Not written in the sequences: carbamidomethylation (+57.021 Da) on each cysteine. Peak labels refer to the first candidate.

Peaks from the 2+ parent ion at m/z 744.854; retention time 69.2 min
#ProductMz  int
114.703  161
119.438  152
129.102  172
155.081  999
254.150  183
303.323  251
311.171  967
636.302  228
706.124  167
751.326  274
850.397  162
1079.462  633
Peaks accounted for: [(129.102, "y1-H2O"), (155.081, "b2"), (254.150, "b3"), (311.171, "b4"), (636.302, "y6"), (751.326, "y7"), (850.397, "y8"), (1079.462, "y10")]
Proposed peptides: {"(+26)-AGVGVDNVDMEAASK": 0.90}
Modified residues: an acetaldehyde adduct on the N-terminus | Monoisotopic mass: 1487.6926 Da | Intensity explained: 83% | Bond coverage: 7 of 14 | Observed mass: 1487.693 Da | Order not fixed by the main ion series: A1-G2, D6-N7, M10-K15

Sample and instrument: The sample under study is from Nautilia sp. PV-1. Sample conditions: strain: PV-1; material: cells; genome: NZ_CP026530. The proteins underwent trypsin digestion. Mass spectrometer used: Q Exactive HF.